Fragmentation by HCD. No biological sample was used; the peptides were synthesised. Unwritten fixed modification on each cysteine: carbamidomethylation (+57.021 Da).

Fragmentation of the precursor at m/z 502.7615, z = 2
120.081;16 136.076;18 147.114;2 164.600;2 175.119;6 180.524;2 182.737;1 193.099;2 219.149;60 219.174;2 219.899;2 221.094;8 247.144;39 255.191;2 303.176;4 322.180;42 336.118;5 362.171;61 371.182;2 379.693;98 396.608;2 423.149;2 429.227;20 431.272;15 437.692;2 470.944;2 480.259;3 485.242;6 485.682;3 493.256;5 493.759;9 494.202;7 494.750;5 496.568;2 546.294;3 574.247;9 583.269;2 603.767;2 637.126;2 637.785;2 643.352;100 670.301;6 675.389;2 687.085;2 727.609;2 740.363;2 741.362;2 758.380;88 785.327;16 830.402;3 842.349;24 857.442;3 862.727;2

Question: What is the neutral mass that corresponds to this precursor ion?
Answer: Mass (neutral) 1003.508 Da, computed as (m/z − 1.00728) × 2.

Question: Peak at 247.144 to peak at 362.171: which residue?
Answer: It works out to 115.027, which fits aspartate (D) (residue mass 115.027).

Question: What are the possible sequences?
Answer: FVDPDKQR
Probability: 99%

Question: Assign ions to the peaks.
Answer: 643.352 is y5, 379.693 is y6^2, 758.380 is y6, 362.171 is b3, 219.149 is a2, 322.180 is y5^2, 247.144 is b2, 429.227 is y7^2, 120.081 is Imm-F, 431.272 is y3, 574.247 is b5, 493.759 is precursor-18^2, 175.119 is y1, 303.176 is y2, 857.442 is y7, 546.294 is y4, 830.402 is b7, 371.182 is y6-17^2, 740.363 is y6-18

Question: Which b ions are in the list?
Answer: b2, b3, b5 and b7.